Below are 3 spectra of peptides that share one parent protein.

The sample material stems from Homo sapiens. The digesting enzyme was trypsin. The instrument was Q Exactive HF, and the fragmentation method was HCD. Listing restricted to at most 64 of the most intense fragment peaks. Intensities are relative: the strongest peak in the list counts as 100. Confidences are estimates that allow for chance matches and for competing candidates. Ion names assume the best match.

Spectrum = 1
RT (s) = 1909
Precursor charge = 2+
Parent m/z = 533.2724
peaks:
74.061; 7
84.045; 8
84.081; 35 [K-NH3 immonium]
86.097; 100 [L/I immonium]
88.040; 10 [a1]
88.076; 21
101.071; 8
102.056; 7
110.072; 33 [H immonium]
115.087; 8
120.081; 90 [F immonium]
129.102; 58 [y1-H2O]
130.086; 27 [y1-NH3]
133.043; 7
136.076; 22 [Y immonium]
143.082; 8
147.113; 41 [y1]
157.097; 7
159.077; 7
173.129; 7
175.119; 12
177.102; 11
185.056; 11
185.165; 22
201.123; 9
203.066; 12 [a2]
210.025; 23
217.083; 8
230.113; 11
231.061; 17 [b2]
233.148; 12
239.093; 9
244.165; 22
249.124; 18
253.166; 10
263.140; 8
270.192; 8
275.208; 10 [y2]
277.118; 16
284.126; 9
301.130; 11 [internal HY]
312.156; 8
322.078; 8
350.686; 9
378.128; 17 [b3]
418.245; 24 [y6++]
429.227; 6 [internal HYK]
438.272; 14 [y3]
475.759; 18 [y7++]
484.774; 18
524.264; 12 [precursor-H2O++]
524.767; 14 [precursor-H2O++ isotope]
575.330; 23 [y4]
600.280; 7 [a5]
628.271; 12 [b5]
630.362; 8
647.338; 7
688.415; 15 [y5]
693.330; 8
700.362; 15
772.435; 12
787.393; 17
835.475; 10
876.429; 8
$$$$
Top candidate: DDFLHYKK - 99%

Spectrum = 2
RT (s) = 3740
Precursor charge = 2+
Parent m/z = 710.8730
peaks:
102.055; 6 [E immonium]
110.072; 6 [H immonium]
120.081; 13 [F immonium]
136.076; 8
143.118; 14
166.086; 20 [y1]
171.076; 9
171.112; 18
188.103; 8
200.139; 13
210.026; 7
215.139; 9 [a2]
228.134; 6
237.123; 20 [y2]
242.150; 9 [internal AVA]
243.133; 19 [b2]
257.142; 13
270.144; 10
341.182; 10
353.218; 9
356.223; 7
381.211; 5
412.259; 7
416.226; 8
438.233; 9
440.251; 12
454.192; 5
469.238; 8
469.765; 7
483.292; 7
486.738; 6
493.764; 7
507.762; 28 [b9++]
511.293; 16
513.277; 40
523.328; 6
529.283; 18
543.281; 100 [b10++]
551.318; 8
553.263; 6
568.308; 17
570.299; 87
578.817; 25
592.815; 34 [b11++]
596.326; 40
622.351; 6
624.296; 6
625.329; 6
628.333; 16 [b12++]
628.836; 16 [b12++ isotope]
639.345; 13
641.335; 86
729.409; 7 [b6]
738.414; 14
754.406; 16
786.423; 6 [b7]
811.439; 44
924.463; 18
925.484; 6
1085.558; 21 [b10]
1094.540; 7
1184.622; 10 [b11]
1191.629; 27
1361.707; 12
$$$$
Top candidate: LELVHHGPMAVAF - 99%

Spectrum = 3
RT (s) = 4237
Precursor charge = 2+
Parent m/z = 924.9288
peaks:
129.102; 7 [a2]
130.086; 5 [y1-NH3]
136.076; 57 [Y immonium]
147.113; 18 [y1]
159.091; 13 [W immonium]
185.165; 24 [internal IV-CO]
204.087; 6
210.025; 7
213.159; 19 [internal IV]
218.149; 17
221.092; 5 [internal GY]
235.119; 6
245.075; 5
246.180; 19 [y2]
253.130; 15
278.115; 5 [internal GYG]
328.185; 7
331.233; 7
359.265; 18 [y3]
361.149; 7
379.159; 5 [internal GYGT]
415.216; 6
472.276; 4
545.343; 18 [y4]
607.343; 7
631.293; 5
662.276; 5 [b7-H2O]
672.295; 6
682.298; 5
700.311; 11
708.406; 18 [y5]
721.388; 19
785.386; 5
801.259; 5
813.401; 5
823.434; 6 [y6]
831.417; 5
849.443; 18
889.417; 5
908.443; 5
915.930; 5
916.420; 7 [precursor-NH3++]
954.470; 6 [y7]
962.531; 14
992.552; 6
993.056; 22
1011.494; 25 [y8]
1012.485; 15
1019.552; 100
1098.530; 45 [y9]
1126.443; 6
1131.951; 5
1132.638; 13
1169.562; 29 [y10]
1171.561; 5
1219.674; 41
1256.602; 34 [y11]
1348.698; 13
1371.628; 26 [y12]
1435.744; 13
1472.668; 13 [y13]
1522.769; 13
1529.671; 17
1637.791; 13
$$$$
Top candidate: VGYGTDSASGMDYWIVK - 99%

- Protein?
  Dipeptidyl peptidase 1 (CTSC, P53634).

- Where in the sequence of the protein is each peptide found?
  LELVHHGPMAVAF (362-374), DDFLHYKK (378-385), VGYGTDSASGMDYWIVK (410-426).

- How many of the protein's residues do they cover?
  Sequence coverage: 38/463 residues, 8%.